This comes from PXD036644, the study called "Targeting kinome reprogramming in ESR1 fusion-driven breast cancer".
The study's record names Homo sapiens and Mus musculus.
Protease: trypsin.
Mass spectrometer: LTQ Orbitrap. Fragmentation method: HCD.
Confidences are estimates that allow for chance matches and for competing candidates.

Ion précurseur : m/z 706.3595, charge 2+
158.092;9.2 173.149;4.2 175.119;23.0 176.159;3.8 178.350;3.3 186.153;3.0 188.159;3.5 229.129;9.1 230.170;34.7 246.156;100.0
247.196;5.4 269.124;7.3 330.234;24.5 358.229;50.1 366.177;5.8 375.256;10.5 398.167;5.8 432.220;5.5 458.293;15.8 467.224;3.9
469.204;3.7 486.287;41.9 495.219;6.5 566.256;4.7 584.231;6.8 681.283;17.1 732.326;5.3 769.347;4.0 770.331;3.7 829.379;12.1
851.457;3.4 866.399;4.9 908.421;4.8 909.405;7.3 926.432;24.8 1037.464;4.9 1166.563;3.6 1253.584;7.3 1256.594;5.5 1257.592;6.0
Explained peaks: 246.16 y2 | 358.23 b1 | 486.29 b2 | 230.17 tag ion | 926.43 y9 | 330.23 a1 | 175.12 y1 | 458.29 a2 | 829.38 y8 | 158.09 y1-17 | 229.13 y2-17 | 909.41 y9-17 | 269.12 int PGN | 584.23 int PGNEAD | 495.22 int PPGNE | 366.18 int PPGN | 398.17 int PGNE | 432.22 y4 | 732.33 y7 | 1037.46 y10-17 | 908.42 y9-18 | 566.26 int PPGNEA | 469.20 int PGNEA | 1166.56 b9 | 851.46 b6
Interpretation: (tmt)-QQPPGNEADAR
Estimated confidence: confident, 99%
Monoisotopic mass: 1410.7054 Da; Mass error: -0.7 ppm; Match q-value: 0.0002; Species: Homo sapiens